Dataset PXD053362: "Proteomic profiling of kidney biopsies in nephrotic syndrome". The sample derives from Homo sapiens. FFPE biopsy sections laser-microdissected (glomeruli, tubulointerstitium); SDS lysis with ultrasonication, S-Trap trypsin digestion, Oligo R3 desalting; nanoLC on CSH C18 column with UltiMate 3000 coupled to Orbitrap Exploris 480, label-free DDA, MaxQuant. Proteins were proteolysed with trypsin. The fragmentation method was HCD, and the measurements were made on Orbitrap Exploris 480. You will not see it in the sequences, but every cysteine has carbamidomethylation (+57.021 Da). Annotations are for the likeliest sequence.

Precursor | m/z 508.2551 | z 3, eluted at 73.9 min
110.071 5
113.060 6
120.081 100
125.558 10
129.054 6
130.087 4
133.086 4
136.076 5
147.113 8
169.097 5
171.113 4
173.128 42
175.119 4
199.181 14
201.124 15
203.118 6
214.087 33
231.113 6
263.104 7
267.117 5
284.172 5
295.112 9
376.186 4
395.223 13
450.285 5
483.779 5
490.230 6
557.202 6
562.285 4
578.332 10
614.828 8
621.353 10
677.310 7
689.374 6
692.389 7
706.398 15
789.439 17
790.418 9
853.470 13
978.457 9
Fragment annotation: immonium F (120.081) | y_1-NH3 (130.087) | y_1 (147.113) | b_2-CH4SO (231.113) | int. FD (263.104) | a_2 (267.117) | b_2 (295.112) | int. FDL (376.186) | y_3 (450.285) | y_7²⁺ (483.779) | b_4 (557.202) | y_4 (578.332) | y_9²⁺ (614.828) | y_5-NH3 (689.374) | y_5 (706.398) | y_6 (853.470)
Best match: FM(ox)FDLFQQFRK
Reliability: 99%
Mods: oxidation on M2
Elemental formula: C73H103N17O17S
Explained intensity: 46%
Bonds covered: 7 of 10
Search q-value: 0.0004
Neutral mass: 1521.743 Da